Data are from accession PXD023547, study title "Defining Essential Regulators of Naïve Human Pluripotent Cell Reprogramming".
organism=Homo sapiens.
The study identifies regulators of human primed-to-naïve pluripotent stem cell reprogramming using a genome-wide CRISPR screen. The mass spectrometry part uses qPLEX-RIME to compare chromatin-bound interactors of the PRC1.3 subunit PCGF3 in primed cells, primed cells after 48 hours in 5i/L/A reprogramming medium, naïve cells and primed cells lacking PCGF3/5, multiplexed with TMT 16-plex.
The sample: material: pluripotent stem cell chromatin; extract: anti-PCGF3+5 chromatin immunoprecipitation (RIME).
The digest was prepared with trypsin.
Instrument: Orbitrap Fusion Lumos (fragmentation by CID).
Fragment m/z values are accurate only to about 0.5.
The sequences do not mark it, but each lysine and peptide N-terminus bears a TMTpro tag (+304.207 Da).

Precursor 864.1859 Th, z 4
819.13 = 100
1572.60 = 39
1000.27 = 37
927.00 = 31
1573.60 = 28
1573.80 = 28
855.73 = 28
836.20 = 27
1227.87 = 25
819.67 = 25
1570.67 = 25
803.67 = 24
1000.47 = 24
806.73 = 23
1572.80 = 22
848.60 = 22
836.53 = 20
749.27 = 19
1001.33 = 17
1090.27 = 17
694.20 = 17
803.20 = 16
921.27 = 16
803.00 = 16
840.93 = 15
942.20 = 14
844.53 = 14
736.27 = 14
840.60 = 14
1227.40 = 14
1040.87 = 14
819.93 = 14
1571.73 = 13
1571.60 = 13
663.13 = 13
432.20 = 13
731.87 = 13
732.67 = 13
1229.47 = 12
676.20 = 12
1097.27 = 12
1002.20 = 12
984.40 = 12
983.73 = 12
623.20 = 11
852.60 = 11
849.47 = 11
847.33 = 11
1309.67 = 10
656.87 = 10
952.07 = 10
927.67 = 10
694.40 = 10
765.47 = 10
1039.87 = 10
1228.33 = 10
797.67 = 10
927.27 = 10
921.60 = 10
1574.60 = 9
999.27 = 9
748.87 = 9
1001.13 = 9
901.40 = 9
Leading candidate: no confident match
Precursor neutral mass: 3452.714 Da